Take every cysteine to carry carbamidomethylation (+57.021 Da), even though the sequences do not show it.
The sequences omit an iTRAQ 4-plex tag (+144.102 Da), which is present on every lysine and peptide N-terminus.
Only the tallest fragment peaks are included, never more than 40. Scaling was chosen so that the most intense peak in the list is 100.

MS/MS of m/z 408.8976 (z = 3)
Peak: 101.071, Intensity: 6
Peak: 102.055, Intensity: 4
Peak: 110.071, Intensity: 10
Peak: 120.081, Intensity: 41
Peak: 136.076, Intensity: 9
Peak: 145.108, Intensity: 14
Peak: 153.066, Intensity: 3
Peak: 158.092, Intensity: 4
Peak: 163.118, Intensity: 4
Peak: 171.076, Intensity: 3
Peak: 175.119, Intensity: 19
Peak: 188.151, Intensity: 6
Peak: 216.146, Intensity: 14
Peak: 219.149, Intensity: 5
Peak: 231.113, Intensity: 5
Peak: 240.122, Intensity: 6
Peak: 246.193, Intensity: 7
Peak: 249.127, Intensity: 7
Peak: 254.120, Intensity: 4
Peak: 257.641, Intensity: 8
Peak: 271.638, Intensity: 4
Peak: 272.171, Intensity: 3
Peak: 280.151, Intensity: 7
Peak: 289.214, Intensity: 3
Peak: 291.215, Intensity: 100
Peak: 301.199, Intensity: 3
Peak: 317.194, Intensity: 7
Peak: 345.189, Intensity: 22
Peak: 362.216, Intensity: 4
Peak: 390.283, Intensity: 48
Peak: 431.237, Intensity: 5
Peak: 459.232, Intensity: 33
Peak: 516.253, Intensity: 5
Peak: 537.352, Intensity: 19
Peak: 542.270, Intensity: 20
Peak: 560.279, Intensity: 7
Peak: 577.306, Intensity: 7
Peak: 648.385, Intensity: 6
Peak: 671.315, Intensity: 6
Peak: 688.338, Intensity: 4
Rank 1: AENTQFVK
Estimated confidence: 99%
PTMs: only the fixed ones
Calculated mass: 1223.6754 Da
Source protein: Heme oxygenase 2 (Hmox2, O70252)
Protein positions: 47-54
Organism: Mus musculus
Observed mass: 1223.671 Da
Fragment ions: 101.071 Imm-Q; 102.055 Imm-E; 120.081 Imm-F; 145.108 intact tag; 188.151 a1; 216.146 b1; 291.215 y1; 317.194 a2; 345.189 b2; 390.283 y2; 431.237 a3; 459.232 b3; 537.352 y3; 542.270 b4-H2O; 560.279 b4; 648.385 y4-NH3; 671.315 b5-NH3; 688.338 b5

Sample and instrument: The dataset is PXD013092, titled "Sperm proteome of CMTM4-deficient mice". Taxonomy: Mus musculus. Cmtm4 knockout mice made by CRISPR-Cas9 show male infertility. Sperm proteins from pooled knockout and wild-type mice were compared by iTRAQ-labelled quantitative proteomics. The digesting enzyme was trypsin. What were the spectra measured on? Q Exactive.